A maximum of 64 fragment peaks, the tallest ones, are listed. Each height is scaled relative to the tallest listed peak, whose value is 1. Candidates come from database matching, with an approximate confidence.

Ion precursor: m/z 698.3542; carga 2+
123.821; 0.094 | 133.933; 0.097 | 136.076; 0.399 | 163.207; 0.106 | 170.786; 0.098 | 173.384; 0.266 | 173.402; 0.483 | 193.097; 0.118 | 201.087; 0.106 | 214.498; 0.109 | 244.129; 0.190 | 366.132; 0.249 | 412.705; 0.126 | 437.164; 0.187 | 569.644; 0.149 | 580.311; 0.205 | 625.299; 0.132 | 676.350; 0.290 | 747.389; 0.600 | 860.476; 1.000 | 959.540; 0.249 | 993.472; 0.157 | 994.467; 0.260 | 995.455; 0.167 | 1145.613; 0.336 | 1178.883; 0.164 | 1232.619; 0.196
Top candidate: YSDAVLATLQ(deam)DAK (90%)
Chemical formula: C61H98N14O23
Precursor mass error: +0.7 ppm
Stretches of unproven order: T8-K13
What each peak is:
123.821; 0.094 "n/a" | 133.933; 0.097 "n/a" | 136.076; 0.399 "imm Y" | 163.207; 0.106 "n/a" | 170.786; 0.098 "n/a" | 173.384; 0.266 "n/a" | 173.402; 0.483 "n/a" | 193.097; 0.118 "n/a" | 201.087; 0.106 "n/a" | 214.498; 0.109 "n/a" | 244.129; 0.190 "n/a" | 366.132; 0.249 "b3+" | 412.705; 0.126 "n/a" | 437.164; 0.187 "b4+" | 569.644; 0.149 "n/a" | 580.311; 0.205 "n/a" | 625.299; 0.132 "n/a" | 676.350; 0.290 "y6+" | 747.389; 0.600 "y7+" | 860.476; 1.000 "y8+" | 959.540; 0.249 "y9+" | 993.472; 0.157 "n/a" | 994.467; 0.260 "n/a" | 995.455; 0.167 "n/a" | 1145.613; 0.336 "y11+" | 1178.883; 0.164 "n/a" | 1232.619; 0.196 "y12+"

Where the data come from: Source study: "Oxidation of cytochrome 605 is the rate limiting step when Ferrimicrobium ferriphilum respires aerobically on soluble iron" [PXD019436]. The sample was taken from Ferrimicrobium acidiphilum DSM 19497. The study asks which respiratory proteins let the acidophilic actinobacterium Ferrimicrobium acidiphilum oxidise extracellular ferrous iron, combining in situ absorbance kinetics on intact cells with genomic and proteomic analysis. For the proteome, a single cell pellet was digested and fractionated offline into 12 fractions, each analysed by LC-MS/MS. Recorded for this sample: run type: fraction series; strain: DSM 19497; material: cells; fraction: basic reverse phase fraction 07. The proteins were cleaved with trypsin. How were the spectra acquired? On Orbitrap Fusion, using HCD.